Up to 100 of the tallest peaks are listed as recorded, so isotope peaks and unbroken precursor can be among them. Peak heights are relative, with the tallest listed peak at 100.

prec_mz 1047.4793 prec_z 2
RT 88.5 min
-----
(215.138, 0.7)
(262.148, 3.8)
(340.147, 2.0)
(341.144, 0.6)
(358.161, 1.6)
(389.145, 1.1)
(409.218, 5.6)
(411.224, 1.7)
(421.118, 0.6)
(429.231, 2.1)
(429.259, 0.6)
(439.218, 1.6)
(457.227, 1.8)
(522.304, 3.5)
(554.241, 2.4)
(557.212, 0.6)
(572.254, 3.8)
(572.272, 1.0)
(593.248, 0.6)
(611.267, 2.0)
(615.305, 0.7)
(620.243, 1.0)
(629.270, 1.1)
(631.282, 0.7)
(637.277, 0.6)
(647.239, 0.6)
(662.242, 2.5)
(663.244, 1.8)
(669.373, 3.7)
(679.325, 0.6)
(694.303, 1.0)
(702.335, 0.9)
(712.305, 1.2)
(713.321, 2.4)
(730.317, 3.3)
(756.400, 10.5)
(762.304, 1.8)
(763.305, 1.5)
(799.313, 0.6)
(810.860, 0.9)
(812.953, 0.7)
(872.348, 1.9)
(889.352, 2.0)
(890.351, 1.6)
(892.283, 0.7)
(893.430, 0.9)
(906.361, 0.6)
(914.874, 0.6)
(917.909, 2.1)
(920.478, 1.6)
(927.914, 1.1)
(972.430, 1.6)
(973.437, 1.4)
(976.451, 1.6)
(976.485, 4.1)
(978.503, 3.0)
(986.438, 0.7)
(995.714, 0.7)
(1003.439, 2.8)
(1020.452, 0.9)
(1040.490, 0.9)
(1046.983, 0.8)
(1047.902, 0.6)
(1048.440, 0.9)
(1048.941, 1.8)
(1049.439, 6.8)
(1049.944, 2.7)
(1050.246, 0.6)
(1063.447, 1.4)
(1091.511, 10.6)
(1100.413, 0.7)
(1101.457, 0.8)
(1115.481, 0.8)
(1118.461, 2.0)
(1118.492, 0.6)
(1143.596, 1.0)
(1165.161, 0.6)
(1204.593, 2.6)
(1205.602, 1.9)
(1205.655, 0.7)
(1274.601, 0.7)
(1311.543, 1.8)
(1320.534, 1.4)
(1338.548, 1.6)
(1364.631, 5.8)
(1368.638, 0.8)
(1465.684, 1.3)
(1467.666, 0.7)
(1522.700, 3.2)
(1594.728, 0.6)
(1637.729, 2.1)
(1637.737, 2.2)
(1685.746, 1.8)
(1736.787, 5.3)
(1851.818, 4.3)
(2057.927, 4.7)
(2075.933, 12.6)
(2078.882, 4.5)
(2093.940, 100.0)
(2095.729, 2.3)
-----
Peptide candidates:
#1 ELDVDGTC[Carbamidomethyl]LDGYSFIFSR, almost certain, 99%
Molecular formula: C92H136N22O32S; Monoisotopic mass: 2092.9412 Da; Error: +1.4 ppm; Intensity explained: 69%; Bonds covered: 14 of 17; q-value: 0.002
Ion assignments:
y2+: 262.148
y3+: 409.218
y4+: 522.304
y5+: 669.373
y6+: 756.400
y8+: 976.485
y9+: 1091.511
y10+: 1204.593
y11+: 1364.631
y12+: 1465.684
y13+: 1522.700
y14+: 1637.729
y15+: 1736.787
y16+: 1851.818
b3+: 358.161
b4+: 457.227
b5+: 572.254
b6+: 629.270
b7+: 730.317
b9+: 1003.439
b10+: 1118.461
b12+: 1338.548
b15+: 1685.746
y14-NH3++: 810.860
y16-NH3++: 917.909
b3-H2O+: 340.147
b4-H2O+: 439.218
b5-H2O+: 554.241
b6-H2O+: 611.267
b7-H2O+: 712.305
b8-H2O+: 872.348
b12-H2O+: 1320.534
a2+: 215.138
a4+: 429.231
p+: 2093.940
C[Carbamidomethyl]LD internal: 389.145
y10+ 13C: 1205.602

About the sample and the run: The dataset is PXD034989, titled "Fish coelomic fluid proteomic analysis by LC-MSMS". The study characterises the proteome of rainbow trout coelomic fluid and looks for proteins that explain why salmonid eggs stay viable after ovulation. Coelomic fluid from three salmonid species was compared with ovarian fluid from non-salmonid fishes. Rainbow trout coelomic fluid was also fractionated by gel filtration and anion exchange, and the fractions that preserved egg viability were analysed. The protease here was trypsin. The instrument in this experiment was timsTOF Pro.